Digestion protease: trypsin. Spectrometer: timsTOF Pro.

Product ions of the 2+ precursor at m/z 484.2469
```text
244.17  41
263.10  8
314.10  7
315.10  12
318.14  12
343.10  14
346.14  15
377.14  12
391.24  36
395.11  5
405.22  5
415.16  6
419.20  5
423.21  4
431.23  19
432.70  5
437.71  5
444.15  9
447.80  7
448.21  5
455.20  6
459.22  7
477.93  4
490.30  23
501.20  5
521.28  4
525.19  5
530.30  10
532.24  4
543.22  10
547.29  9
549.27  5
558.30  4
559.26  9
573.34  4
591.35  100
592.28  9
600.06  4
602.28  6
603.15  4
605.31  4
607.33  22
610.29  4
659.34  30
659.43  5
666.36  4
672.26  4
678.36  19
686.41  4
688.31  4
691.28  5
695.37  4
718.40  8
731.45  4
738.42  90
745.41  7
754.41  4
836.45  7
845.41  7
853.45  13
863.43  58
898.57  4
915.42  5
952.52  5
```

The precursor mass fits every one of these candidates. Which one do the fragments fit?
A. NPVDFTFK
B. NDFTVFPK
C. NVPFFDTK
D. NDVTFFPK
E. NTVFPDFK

B, NDFTVFPK. Per candidate, the matched b and y ions number 1 for A, 7 for B, 2 for C, 4 for D and 1 for E.

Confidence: 0.99
Ions assigned:
mz,ion
244.17,y2
391.24,y3
490.30,y4
591.35,y5
738.42,y6
853.45,y7
377.14,b3
573.34,y5-H2O
559.26,b5-H2O
263.10,internal DF